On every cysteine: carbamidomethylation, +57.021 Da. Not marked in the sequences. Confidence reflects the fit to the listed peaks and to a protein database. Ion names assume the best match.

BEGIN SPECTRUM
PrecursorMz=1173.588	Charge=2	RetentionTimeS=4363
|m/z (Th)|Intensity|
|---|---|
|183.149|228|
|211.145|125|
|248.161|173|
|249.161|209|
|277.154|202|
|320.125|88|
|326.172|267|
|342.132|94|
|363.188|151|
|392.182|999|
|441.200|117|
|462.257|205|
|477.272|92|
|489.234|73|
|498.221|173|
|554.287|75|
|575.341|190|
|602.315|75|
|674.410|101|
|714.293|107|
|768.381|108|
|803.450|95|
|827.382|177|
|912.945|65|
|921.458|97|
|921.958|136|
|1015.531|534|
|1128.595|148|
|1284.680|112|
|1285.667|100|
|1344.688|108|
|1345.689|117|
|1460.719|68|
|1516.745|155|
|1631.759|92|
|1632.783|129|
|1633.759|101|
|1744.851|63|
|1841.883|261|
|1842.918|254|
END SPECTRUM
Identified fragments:
248.161,y2
363.188,y3
462.257,y4
575.341,y5
674.410,y6
803.450,y7
1015.531,y9
1344.688,y12
1516.745,y14
1631.759,y15
1744.851,y16
1841.883,y17
921.458,y17 2+
277.154,b2
392.182,b3
602.315,b5
912.945,y17-NH3 2+
249.161,a2
183.149,int LP-CO
211.145,int LP
326.172,int DLP
342.132,int PDE
441.200,int PDEV
489.234,int YDLP
498.221,int PIDGD
921.958,y17 2+ isotope
1345.689,y12 isotope
Top hit: LYDLPIDGDSELPDEVLVDTK
Estimated probability: 0.99
Competing matches: none
Modified residues: none | Bond coverage: 14 of 20 | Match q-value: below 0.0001 | Measured neutral mass: 2345.161 Da | Order not shown by the fragments: L1-Y2, G8-D9, S10-L12, P13-D14, T20-K21

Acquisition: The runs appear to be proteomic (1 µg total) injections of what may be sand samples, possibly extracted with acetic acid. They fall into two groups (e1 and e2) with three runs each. Protease for the digest: trypsin. Fragment ions were generated by HCD.